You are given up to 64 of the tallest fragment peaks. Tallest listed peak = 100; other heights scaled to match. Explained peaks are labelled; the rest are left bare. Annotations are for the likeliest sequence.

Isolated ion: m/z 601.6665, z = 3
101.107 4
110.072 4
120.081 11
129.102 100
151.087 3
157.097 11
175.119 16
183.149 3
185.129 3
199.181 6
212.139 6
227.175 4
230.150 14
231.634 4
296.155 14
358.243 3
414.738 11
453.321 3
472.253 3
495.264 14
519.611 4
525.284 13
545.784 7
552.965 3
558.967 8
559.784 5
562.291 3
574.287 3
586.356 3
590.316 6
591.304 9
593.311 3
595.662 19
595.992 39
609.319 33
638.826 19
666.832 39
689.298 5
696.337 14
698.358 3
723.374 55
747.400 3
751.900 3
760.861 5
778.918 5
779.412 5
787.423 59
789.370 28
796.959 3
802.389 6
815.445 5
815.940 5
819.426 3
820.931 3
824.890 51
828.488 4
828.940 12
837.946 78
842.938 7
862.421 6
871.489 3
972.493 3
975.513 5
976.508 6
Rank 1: unknown
Measured neutral mass: 1801.978 Da

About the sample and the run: Sampled organism(s): Akkermansia muciniphila ATCC BAA-835. Recorded for this sample: strain: MucT (ATCC BAA-835); material: cells; medium: basal medium; treatment: vehicle control; time: 12 h. The digest was prepared with trypsin. Instrument: Orbitrap Exploris 480; fragmentation: HCD.